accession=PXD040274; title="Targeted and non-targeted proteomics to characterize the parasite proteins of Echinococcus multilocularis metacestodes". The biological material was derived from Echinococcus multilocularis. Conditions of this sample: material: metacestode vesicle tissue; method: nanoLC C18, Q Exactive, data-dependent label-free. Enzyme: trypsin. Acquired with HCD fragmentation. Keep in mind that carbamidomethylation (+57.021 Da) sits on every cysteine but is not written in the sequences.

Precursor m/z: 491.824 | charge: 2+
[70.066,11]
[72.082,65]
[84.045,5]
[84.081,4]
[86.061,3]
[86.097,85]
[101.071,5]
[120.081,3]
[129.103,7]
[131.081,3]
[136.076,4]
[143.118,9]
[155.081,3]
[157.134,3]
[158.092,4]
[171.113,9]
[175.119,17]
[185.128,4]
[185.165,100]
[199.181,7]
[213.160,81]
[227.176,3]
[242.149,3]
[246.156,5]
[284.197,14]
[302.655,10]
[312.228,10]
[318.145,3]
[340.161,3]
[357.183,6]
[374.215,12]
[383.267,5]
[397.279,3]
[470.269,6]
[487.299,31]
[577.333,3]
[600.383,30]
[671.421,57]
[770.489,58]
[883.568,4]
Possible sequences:
1. VLVAILQAR [confident, 99%]
PTMs: none
Monoisotopic mass: 981.6335 Da
Precursor neutral mass: 981.633 Da
Fragment matches: 175.119 = y_1; 246.156 = y_2; 374.215 = y_3; 487.299 = y_4; 600.383 = y_5; 671.421 = y_6; 770.489 = y_7; 883.568 = y_8; 213.160 = b_2; 312.228 = b_3; 383.267 = b_4; 158.092 = y_1-NH3; 470.269 = y_4-NH3; 185.165 = a_2; 143.118 = int(VA-CO); 157.134 = int(AI-CO); 171.113 = int(VA); 185.128 = int(AI); 199.181 = int(IL-CO); 227.176 = int(IL); 242.149 = int(LQ); 284.197 = int(LVA); 397.279 = int(LVAI); 72.082 = immonium V; 84.045 = immonium Q-NH3; 86.097 = immonium L/I; 101.071 = immonium Q